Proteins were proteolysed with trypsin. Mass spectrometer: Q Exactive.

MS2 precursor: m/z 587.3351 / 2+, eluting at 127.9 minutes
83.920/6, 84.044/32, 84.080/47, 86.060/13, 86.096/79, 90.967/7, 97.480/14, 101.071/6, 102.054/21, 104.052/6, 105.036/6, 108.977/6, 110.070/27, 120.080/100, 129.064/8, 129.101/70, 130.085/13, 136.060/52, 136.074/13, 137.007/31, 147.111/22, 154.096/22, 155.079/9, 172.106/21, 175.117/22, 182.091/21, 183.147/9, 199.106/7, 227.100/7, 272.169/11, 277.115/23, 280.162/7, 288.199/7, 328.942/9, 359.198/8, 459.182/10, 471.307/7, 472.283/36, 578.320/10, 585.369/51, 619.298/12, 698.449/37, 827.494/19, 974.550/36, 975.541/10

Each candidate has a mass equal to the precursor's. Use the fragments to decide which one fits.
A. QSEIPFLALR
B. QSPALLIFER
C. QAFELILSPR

Answer C: QAFELILSPR. The counts of b and y ions that match are 2 for A, 1 for B and 8 for C.

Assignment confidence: 99%
Peak identities: 84.044: immonium E-H2O; 86.096: immonium L/I; 101.071: a1+; 102.054: immonium E; 120.080: immonium F; 172.106: a2+; 175.117: y1+; 182.091: b2-H2O+; 272.169: y2+; 277.115: FE internal; 359.198: y3+; 459.182: b4-NH3+; 472.283: y4+; 578.320: precursor-H2O++; 585.369: y5+; 698.449: y6+; 827.494: y7+; 974.550: y8+